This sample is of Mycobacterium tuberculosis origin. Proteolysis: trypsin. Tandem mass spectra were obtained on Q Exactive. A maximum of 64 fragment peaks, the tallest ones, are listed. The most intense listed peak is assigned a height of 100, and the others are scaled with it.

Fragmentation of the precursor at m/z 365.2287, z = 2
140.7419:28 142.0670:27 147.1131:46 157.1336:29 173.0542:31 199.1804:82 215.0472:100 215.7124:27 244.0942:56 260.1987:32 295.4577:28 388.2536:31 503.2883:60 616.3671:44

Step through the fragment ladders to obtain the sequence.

Charge 2+ and m/z 365.2287 put the neutral mass of the precursor at 728.443 Da.

y-ion ladder, read starting at the C-terminus, from H2O plus a proton (19.018):
y1 147.1131: +128.0953 = K
y2 260.1987: +113.0856 = L/I
y? 388.2536: +128.0549 = tentatively Q, or A + G, order unknown
y? 503.2883: +115.0347 = D
y? 616.3671: +113.0788 = L/I
The whole peptide (MH+) lies 113.08 above the last y ion, matching L/I

What the steps support is LLD{128.0549}LK; they leave the rest open. L stands for leucine or isoleucine, which have the same mass.

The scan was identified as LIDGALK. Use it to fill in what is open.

The gap of 128.0549 is GA, calculated 128.059.
Total: 728.443 Da calculated, 728.443 Da from the precursor.

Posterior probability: 99%
Peak annotations: 147.1131 y1, 173.0542 internal-DG, 199.1804 a2, 244.0942 internal-DGA, 260.1987 y2, 388.2536 y4, 503.2883 y5, 616.3671 y6